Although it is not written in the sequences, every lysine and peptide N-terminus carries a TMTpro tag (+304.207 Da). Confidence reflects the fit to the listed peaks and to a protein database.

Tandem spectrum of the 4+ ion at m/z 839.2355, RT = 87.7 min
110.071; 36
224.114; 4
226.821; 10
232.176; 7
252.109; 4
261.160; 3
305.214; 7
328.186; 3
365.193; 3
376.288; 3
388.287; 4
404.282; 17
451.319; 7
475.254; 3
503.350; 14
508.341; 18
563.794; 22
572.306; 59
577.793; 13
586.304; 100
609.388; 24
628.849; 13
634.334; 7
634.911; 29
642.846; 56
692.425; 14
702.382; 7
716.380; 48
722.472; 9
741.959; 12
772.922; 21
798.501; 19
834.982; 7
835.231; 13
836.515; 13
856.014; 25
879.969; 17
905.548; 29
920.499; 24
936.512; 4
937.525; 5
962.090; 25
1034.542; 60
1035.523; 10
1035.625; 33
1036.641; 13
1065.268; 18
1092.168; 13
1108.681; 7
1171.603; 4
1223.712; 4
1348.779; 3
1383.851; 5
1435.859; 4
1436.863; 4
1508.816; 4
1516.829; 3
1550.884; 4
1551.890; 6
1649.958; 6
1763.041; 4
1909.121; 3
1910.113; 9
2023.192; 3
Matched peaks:
- y1+ +K, 451.319
- y2+ +G, 508.341
- y3+ +T, 609.388
- y4+ +L, 722.472
- y5+ +N, 836.515
- y6++ +K, 634.911
- y7+ +D, 1383.851
- y7++, 692.425
- y8++ +V, 741.959
- y9++ +L, 798.501
- y10++ +D, 856.014
- y11++ +V, 905.548
- y12++ +L, 962.090
- y13++ +F, 1035.625
- y14++ +L, 1092.168
- b1+ +V, 404.282
- b2+ +V, 503.350
- b7+, 920.499
- b8+ +N, 1034.542
- b9+ +H, 1171.603
- b9++, 586.304
- b10++ +L, 642.846
- b11++ +F, 716.380
- b12++ +L, 772.922
- b14++ +VD, 879.969
- b15++ +L, 936.512
- b9-NH3++, 577.793
- b10-NH3++, 634.334
- a1+, 376.288
- parent-NH3++++, 834.982
- internal-NH-CO, 224.114
- internal-NH, 252.109
- internal-LF, 261.160
- internal-LVD, 328.186
- internal-NHL, 365.193
- internal-FLVD, 475.254
- immonium H, 110.071
- whole tag, 305.214
- parent-NH3++++ 13C, 835.231
Candidate: VVSGGTDNHLFLVDLVDKNLTGK (almost certain, 99%)
Modified residues: only the fixed ones | Formula: C132[13C]21H252N32[15N]6O44 | Share of listed intensity explained: 76% | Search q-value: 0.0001 | Observed mass: 3352.913 Da | Residues the ladder does not order: S3-D7

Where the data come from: The peptides come from proteins digested with trypsin. The mass spectrometer was Orbitrap Fusion Lumos.